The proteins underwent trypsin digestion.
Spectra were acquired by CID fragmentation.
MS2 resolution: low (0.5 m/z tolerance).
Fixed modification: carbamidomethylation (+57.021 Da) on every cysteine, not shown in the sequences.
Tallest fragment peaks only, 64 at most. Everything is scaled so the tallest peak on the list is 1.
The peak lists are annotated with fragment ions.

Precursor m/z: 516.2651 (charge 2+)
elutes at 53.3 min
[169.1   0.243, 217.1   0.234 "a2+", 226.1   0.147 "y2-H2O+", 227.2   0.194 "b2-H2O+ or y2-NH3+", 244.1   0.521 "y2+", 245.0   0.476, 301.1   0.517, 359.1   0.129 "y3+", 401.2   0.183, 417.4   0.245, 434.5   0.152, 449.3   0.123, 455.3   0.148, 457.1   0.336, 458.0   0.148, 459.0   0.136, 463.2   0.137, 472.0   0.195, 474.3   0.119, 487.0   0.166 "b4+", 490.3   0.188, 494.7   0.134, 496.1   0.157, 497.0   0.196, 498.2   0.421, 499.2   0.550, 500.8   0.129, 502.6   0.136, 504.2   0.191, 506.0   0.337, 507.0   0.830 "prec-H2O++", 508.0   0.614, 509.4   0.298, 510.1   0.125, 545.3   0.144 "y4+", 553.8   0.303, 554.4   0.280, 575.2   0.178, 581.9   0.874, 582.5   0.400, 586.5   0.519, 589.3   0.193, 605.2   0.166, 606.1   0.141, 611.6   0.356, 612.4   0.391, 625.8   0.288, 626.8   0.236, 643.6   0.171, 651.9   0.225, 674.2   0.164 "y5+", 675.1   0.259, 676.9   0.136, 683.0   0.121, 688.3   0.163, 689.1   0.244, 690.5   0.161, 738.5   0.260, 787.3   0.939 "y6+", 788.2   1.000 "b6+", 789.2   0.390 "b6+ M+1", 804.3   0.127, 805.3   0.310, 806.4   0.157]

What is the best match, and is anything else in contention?
* IMLEWDPK: 95%

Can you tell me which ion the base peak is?
m/z 788.2 corresponds to b6+, i.e. the first 6 residues (IMLEWD), charge 1+.

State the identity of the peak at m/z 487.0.
m/z 487.0: b4+, the first 4 residues (IMLE), charge 1+.

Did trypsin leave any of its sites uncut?
None were missed.

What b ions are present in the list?
b4 and b6.